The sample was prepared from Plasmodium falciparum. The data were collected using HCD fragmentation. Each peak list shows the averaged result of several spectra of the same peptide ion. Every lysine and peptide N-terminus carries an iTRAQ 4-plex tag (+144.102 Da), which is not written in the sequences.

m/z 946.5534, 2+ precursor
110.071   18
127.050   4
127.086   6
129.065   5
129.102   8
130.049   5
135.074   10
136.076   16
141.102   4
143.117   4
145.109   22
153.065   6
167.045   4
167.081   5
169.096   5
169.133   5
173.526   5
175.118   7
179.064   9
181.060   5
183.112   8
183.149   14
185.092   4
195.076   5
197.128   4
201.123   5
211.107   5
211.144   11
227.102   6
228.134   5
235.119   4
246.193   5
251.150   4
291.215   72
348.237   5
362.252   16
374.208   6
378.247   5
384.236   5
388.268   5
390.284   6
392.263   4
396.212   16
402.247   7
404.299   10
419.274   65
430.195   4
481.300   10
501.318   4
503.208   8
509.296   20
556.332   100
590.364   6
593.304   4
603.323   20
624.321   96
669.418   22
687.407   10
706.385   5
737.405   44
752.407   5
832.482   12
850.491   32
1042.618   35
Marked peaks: {"y1 +K": 291.215, "y2 +A": 362.252, "y3 +G": 419.274, "y4 +H": 556.332, "y5 +I": 669.418, "y6 +Y": 832.482, "y8 +PI": 1042.618, "b2 +HN": 396.212, "b3 +I": 509.296, "b4 +D": 624.321, "b5 +L": 737.405, "b6 +L": 850.491, "y3-NH3": 402.247, "a3": 481.300, "internal GA": 129.065, "internal LP-CO": 183.149, "internal LP": 211.144, "internal NI": 228.134, "internal IH": 251.150, "internal PIY": 374.208, "Imm-H": 110.071, "Imm-Y": 136.076, "cleaved tag": 145.109}
Interpretation: HNIDLLPIYIHGAK (near certain, 99%)
PTMs: only the fixed ones
Formula: C83[13C]6H142N22[15N]2O21
Theoretical neutral mass: 1891.0923 Da
Residues whose order the peaks leave open: H1-N2, P7-I8